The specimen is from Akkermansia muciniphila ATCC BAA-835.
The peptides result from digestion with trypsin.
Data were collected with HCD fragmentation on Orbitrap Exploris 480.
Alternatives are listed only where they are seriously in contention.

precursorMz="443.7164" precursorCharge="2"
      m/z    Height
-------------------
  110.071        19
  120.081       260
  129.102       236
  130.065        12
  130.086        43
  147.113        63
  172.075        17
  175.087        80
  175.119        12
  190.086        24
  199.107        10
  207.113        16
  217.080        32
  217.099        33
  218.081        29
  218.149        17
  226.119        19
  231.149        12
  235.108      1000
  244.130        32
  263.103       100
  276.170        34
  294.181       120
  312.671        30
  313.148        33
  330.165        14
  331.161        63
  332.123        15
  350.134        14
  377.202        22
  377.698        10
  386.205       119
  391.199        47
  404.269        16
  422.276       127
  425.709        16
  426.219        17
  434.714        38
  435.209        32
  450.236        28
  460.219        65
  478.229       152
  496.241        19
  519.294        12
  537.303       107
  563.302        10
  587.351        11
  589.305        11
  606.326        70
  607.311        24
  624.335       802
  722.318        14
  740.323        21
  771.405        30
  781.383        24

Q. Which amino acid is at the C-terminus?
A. Residue: lysine (K).

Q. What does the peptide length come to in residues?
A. Its length is 7 residues.

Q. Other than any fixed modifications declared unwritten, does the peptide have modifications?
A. None.

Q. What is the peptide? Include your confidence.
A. DFSDKFK
Assignment confidence: 90%
Also possible: none close

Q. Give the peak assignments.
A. 120.081 Imm-F, 129.102 y1-H2O, 130.086 y1-NH3, 147.113 y1, 235.108 a2, 244.130 internal DK, 263.103 b2, 276.170 y2-H2O, 294.181 y2, 312.671 y5++, 313.148 internal SDK-H2O, 331.161 internal SDK, 332.123 b3-H2O, 350.134 b3, 377.202 y6-H2O++, 386.205 y6++, 391.199 internal DKF, 404.269 y3-H2O, 422.276 y3, 434.714 p-H2O++, 435.209 p-NH3++, 478.229 internal FSDK, 519.294 y4-H2O, 537.303 y4, 606.326 y5-H2O, 607.311 y5-NH3, 624.335 y5, 722.318 b6-H2O, 740.323 b6, 771.405 y6

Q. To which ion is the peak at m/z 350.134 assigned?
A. m/z 350.134 represents b3, namely the first 3 residues (DFS), charge 1+.